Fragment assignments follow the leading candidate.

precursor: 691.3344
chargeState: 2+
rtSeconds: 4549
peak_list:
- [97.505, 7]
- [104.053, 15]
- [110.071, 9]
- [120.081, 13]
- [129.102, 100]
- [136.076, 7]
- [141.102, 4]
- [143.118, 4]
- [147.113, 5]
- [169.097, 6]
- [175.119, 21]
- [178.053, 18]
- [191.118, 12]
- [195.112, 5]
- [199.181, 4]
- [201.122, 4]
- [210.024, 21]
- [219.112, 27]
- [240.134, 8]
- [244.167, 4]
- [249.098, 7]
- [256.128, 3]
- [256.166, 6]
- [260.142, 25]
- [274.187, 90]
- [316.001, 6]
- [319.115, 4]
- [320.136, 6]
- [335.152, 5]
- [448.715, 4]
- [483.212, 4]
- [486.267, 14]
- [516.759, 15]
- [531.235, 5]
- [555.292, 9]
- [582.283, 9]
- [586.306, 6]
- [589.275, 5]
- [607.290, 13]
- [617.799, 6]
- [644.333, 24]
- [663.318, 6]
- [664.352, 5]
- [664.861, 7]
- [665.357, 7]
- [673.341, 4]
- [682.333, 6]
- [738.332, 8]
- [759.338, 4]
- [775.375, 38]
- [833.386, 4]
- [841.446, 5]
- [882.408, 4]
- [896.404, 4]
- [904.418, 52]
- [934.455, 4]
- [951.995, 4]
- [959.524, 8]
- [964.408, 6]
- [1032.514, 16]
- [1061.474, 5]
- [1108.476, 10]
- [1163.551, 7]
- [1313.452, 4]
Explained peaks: 175.12 (y1 +R) | 274.19 (y2 +V) | 486.27 (y4 +PD) | 644.33 (y6 +GT) | 775.38 (y7 +M) | 904.42 (y8 +E) | 1032.51 (y9 +K) | 516.76 (y9(2+)) | 1163.55 (y10 +M) | 582.28 (y10(2+)) | 617.80 (y11(2+) +A) | 219.11 (b2 +FA) | 607.29 (b5 +MKE) | 738.33 (b6 +M) | 896.40 (b8 +GT) | 1108.48 (b10 +PD) | 589.28 (b5-18) | 191.12 (a2) | 682.33 (prec-18(2+)) | 256.13 (int GTP) | 260.14 (int MK) | 104.05 (immonium M) | 120.08 (immonium F)
Match: FAMKEMGTPDVR (0.99)
Modified residues: none
Elemental formula: C59H96N16O18S2
Calculated monoisotopic mass: 1380.6530 Da
Share of listed intensity explained: 56%
Cleavages seen: 9 of 11
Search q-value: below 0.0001
Neutral mass: 1380.654 Da
Order not shown by the fragments: G7-T8, P9-D10

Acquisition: The study's record names Homo sapiens and Mus musculus. Protein cleavage by trypsin. The instrument used was Q Exactive.